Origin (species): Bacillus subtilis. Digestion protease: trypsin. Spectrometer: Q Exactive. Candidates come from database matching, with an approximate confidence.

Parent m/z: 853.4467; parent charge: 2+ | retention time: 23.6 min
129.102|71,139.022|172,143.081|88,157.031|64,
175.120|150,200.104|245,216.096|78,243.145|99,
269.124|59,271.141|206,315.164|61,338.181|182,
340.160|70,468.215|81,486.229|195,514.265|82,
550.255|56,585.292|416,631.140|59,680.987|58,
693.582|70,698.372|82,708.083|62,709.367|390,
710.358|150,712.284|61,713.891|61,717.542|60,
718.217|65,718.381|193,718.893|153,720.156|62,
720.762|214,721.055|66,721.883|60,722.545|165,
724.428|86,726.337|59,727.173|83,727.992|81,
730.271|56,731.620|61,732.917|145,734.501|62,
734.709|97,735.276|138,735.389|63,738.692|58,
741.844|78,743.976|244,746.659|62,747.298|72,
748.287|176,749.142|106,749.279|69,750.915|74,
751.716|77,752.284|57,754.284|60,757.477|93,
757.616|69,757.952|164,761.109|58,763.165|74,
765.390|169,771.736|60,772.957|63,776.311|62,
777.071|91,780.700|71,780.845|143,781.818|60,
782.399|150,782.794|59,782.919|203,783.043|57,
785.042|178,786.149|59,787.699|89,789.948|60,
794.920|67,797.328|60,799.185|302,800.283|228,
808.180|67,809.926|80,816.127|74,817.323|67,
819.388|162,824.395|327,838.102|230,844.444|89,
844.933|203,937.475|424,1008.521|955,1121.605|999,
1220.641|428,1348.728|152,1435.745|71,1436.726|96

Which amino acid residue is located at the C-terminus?
Arginine, i.e. R.

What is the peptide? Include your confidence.
AAGASQVIAIDKNEYR (confidence 99%)

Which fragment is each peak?
143.08: b2, 175.12: y1, 200.10: b3, 216.10: int. SQ, 243.15: a4, 271.14: b4, 338.18: y2, 340.16: b5-H2O, 468.22: b6-H2O, 486.23: b6, 585.29: b7, 698.37: b8, 709.37: y5, 718.38: y12++, 782.40: y14++, 824.40: y6, 844.44: precursor-H2O++, 844.93: precursor-NH3++, 937.48: y7, 1008.52: y8, 1121.61: y9, 1220.64: y10, 1348.73: y11, 1435.75: y12

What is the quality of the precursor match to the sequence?
The mass error is -0.4 ppm, as the calculated m/z is 853.4470.

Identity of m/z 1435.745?
The ion observed at m/z 1435.745 is y12. It represents the last 12 residues (SQVIAIDKNEYR), charge 1+.